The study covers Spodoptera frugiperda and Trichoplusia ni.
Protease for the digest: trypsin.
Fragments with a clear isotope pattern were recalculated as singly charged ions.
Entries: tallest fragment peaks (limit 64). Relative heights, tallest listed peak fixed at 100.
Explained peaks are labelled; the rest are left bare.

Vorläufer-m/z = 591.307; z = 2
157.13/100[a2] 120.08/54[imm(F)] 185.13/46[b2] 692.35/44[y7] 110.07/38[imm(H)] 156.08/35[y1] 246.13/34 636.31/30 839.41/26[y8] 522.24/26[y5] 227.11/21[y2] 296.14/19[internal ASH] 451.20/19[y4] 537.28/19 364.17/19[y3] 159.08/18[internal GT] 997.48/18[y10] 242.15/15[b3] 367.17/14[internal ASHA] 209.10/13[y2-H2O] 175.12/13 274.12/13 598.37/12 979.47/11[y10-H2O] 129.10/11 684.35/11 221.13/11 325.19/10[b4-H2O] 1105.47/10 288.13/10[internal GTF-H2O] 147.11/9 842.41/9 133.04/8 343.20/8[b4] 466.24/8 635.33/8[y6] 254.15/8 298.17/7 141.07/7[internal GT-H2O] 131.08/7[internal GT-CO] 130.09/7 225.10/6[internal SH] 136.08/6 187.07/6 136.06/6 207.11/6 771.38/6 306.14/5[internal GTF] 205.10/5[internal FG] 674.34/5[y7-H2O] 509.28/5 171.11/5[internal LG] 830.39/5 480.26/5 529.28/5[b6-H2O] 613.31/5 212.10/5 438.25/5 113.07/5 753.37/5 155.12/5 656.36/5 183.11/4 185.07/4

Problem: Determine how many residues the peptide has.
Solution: 12 amino acid residues.

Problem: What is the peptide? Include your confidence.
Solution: ALGTFGLASHAH - 99%

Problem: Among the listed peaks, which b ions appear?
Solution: b2, b3 and b4.

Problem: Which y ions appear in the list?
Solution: y1, y2, y3, y4, y5, y6, y7, y8 and y10.

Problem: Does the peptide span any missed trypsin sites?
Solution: No missed cleavages.